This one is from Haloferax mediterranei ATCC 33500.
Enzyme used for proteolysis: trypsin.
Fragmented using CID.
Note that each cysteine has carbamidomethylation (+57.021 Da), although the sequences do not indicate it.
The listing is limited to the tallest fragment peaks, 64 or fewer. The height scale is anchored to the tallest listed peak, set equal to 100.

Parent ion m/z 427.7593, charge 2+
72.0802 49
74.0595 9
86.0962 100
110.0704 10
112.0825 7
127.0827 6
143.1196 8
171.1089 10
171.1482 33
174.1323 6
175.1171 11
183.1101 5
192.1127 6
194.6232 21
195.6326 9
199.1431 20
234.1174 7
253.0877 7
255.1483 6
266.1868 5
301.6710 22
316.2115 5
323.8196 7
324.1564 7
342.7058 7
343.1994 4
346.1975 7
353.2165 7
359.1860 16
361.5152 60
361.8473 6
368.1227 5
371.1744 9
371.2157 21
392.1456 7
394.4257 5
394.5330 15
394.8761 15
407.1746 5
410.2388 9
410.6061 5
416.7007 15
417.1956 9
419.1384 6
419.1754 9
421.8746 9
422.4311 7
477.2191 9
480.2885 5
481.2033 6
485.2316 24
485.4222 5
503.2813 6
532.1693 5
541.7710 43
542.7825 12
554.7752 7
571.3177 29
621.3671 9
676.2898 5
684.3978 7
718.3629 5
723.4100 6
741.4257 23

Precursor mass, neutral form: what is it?
Take the m/z, subtract 1.00728, multiply what remains by 2, and you get 853.504 Da.

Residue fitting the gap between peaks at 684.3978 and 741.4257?
Measured gap 57.0279 versus residue mass 57.0215: a match to glycine (G).

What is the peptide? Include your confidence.
LGISHLSK [strong]

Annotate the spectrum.
imm L/I = 86.0962, y5 = 571.3177, y7 = 741.4257, y7^2+ = 371.2157, imm H = 110.0704, b6 = 621.3671, a2 = 143.1196, b4-H2O = 353.2165, y6 = 684.3978, y6^2+ = 342.7058, y7-H2O = 723.4100, b3-H2O = 266.1868

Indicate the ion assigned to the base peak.
m/z 86.0962 represents imm L/I, namely the immonium ion of leucine or isoleucine.